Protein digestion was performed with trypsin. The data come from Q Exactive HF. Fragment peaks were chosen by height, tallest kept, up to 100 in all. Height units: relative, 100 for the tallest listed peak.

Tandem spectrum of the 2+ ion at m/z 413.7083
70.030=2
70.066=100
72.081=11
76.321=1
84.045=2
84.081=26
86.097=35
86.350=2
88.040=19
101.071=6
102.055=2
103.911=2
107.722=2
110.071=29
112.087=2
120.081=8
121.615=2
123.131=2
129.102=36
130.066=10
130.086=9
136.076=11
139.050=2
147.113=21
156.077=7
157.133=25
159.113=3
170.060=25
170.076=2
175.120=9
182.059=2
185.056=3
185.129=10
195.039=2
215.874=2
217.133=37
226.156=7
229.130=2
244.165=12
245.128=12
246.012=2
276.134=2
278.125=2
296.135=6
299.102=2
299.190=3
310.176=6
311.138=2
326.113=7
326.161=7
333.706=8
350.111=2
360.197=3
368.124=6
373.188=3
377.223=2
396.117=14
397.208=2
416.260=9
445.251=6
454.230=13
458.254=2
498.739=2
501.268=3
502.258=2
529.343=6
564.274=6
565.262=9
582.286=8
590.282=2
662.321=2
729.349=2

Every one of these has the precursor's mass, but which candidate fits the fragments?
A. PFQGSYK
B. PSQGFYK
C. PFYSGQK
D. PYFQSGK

Selected: A, PFQGSYK. Matched b and y ion counts: 8 for A, 3 for B, 4 for C and 2 for D.

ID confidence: secure, 99%
Matched peaks:
70.066	imm(P)
84.045	imm(Q-NH3)
84.081	imm(K-NH3)
101.071	imm(Q)
120.081	imm(F)
129.102	y1-H2O
130.086	y1-NH3
136.076	imm(Y)
147.113	y1
217.133	a2
245.128	b2
310.176	y2
373.188	b3
397.208	y3
454.230	y4
564.274	y5-H2O
565.262	y5-NH3
582.286	y5
729.349	y6